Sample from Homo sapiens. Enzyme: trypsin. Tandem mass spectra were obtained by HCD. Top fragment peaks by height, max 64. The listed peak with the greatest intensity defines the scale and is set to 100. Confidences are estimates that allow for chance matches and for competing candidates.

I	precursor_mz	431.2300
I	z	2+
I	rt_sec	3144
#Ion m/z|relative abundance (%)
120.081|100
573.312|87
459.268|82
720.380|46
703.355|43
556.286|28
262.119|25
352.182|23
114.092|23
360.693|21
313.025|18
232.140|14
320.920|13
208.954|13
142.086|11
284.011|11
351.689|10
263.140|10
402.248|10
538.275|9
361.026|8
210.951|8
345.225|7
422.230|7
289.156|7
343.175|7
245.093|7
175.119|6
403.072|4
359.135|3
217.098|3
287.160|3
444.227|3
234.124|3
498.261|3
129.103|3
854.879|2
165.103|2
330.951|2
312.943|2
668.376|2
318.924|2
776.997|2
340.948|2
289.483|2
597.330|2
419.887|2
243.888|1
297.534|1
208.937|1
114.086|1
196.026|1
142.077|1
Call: (ac)-VFNGGLGR, 90%
Precursor mass error: -5.8 ppm | Matched intensity: 77% | Backbone bonds with an ion: 7 of 7 | From protein: Signal-transducing adaptor protein 2 (STAP2, Q9UGK3) | Position in protein: 361-368 | Species: Homo sapiens
Peak identities:
114.092 a1
120.081 Imm-F
142.086 b1
175.119 y1
232.140 y2
234.124 internal FN-CO
262.119 internal FN
287.160 y6++
289.156 b2
345.225 y3
352.182 y7-NH3++
360.693 y7++
402.248 y4
422.230 prec-H2O++
459.268 y5
556.286 y6-NH3
573.312 y6
703.355 y7-NH3
720.380 y7